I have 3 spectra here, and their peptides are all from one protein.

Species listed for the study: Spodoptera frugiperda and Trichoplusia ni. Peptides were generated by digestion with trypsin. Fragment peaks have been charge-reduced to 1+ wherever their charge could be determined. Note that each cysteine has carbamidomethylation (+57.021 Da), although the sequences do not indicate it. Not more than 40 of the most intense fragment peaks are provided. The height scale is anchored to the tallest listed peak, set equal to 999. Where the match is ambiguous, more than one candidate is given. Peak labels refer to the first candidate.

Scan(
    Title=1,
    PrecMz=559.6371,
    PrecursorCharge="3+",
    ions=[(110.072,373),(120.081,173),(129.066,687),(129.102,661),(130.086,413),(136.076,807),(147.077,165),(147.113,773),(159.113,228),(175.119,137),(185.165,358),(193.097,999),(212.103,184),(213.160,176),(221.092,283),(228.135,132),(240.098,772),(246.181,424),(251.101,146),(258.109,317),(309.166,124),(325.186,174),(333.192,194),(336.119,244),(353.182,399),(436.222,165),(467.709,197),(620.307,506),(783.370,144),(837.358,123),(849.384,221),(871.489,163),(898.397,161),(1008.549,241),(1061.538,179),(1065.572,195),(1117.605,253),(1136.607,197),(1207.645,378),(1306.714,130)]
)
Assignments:
| m/z | ion |
|---|---|
| 147.113 | y1 +K |
| 246.181 | y2 +V |
| 871.489 | y8 |
| 1008.549 | y9 +H |
| 1065.572 | y10 +G |
| 1136.607 | y11 +A |
| 1207.645 | y12 +A |
| 1306.714 | y13 +V |
| 258.109 | b2 +EQ |
| 129.102 | y1-H2O |
| 130.086 | y1-NH3 |
| 240.098 | b2-H2O |
| 353.182 | b3-H2O |
| 110.072 | imm H |
Best match: EQLVAAGHEQSPAIVK 99%

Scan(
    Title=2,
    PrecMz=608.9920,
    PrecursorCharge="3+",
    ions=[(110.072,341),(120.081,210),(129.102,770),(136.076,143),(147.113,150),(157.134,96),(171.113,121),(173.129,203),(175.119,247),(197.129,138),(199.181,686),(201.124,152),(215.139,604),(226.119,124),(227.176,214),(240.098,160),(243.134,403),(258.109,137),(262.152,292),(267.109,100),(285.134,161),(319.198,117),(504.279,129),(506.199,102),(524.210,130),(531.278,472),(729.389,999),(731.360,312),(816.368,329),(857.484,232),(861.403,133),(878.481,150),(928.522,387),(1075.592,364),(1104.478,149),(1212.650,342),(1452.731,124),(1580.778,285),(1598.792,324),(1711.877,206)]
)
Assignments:
| m/z | ion |
|---|---|
| 175.119 | y1 +R |
| 262.152 | y2 +S |
| 504.279 | y4 +IE |
| 729.389 | y6 +PQ |
| 857.484 | y7 +K |
| 928.522 | y8 +A |
| 1075.592 | y9 +F |
| 1212.650 | y10 +H |
| 1598.792 | y13 +EQE |
| 1711.877 | y14 +L |
| 227.176 | b2 +LL |
| 1452.731 | y12-NH3 |
| 1580.778 | y13-H2O |
| 199.181 | a2 |
| 215.139 | internal-LE-CO |
| 226.119 | internal-PQ |
| 240.098 | internal-EQ-H2O |
| 243.134 | internal-LE |
| 258.109 | internal-EQ |
| 267.109 | internal-EH |
| 285.134 | internal-HF |
| 524.210 | internal-EQEH |
| 110.072 | imm H |
| 120.081 | imm F |
Best match: LLEQEHFAKPQIESR 99%

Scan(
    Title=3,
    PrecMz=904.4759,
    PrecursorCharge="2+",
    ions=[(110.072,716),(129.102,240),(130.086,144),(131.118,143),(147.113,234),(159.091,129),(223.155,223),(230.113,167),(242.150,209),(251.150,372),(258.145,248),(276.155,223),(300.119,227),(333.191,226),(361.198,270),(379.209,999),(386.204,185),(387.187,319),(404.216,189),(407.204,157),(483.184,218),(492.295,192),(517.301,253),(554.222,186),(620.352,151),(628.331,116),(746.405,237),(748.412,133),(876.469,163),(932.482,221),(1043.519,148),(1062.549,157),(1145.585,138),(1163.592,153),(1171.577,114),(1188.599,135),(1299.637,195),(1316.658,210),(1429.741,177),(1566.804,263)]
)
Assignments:
| m/z | ion |
|---|---|
| 147.113 | y1 +K |
| 276.155 | y2 +E |
| 404.216 | y3 +Q |
| 517.301 | y4 +L |
| 746.405 | y6 +TQ |
| 932.482 | y7 +W |
| 1188.599 | y9 +QQ |
| 1316.658 | y10 +Q |
| 1429.741 | y11 +L |
| 1566.804 | y12 +H |
| 242.150 | b2 +LQ |
| 379.209 | b3 +H |
| 492.295 | b4 +L |
| 620.352 | b5 +Q |
| 748.412 | b6 +Q |
| 876.469 | b7 +Q |
| 1062.549 | b8 +W |
| 1163.592 | b9 +T |
| 129.102 | y1-H2O |
| 130.086 | y1-NH3 |
| 258.145 | y2-H2O |
| 386.204 | y3-H2O |
| 387.187 | y3-NH3 |
| 628.331 | y5-NH3 |
| 1043.519 | y8-NH3 |
| 1171.577 | y9-NH3 |
| 1299.637 | y10-NH3 |
| 361.198 | b3-H2O |
| 1145.585 | b9-H2O |
| 223.155 | internal-HL-CO |
| 230.113 | internal-TQ |
| 251.150 | internal-HL |
| 110.072 | imm H |
| 159.091 | imm W |
Best match: LQHLQQQWTQLQEK 99%

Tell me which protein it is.
Spectrin alpha chain isoform X1 (LOC118262349, A0A9R0DVP7, Spodoptera frugiperda).